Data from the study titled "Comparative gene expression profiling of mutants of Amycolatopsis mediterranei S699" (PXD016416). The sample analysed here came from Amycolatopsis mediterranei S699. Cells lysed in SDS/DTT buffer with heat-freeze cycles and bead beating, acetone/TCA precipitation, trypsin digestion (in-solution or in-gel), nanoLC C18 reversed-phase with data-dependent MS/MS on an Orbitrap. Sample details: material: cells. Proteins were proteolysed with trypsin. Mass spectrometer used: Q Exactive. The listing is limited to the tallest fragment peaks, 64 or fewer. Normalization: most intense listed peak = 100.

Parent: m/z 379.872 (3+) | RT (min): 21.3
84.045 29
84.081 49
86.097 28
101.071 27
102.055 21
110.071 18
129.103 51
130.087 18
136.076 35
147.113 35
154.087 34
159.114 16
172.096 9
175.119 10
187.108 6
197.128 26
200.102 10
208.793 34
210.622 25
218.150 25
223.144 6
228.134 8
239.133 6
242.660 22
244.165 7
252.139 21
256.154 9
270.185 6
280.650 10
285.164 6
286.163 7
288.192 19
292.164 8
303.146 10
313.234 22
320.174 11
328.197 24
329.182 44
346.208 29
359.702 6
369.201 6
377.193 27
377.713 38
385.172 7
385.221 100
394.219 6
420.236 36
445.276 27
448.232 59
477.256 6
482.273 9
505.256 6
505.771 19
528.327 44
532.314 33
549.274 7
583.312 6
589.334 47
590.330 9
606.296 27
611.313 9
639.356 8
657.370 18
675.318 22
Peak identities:
ion	m/z
y1	147.11
y2	218.15
y3	346.21
y4	445.28
y4++	223.14
y5	532.31
y6	589.33
b2	320.17
b3	377.19
b4	448.23
b5	549.27
b6	606.30
y1-H2O	129.10
y1-NH3	130.09
y3-H2O	328.20
y3-NH3	329.18
y6-H2O++	286.16
b2-NH3	303.15
b7-H2O	675.32
a4	420.24
Q-NH3 immonium	84.05
K-NH3 immonium	84.08
Q immonium	101.07
Y immonium	136.08
Best hit: YRGATGSVQAK
Confidence: almost certain
Could also be: none close
Modified residues: none
Theoretical neutral mass: 1136.5938 Da
Intensity explained: 50%
Cleavages seen: 9 of 10
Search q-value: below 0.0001
Source protein: Uncharacterized protein (RAM_07185, A0A9R0U6T3)
Position in protein: 162-172
Likely also present: LRDPEQRPK, charge 3, m/z 380.22; its peaks: y2 244.17, b3 385.22, b4 482.27, y4 528.33, b5 611.31, y5 657.37